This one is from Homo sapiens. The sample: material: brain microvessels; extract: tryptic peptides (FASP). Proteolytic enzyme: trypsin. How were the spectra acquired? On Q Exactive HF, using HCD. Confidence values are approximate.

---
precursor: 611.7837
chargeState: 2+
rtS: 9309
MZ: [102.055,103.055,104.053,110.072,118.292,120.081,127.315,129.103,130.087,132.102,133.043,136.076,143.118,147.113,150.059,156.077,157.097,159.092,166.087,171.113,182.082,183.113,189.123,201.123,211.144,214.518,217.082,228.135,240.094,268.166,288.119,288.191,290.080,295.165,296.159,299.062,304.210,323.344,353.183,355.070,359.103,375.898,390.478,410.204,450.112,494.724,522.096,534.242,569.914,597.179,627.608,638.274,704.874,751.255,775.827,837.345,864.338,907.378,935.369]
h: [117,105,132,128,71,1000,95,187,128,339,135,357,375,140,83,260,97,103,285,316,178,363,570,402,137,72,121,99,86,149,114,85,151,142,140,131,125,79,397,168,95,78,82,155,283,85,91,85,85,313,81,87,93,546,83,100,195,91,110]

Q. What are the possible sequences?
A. C[Carbamidomethyl]EC[Carbamidomethyl]FPGLAVGL [confident, 99%]

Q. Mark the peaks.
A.
102.055: immonium E
120.081: immonium F
132.102: y1
133.043: a1
171.113: y2-H2O
189.123: y2
228.135: int AVG
268.166: int PGL
288.191: y3
290.080: b2
450.112: b3
597.179: b4
751.255: b6
864.338: b7
907.378: a8
935.369: b8

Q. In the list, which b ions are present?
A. b2, b3, b4, b6, b7 and b8.

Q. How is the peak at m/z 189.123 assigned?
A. Peak m/z 189.123 -> y2: the last 2 residues (GL), charge 1+.

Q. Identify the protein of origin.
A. Fibrillin-1 (FBN1, P35555), residues 637 to 647.

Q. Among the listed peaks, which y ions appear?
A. y1, y2 and y3.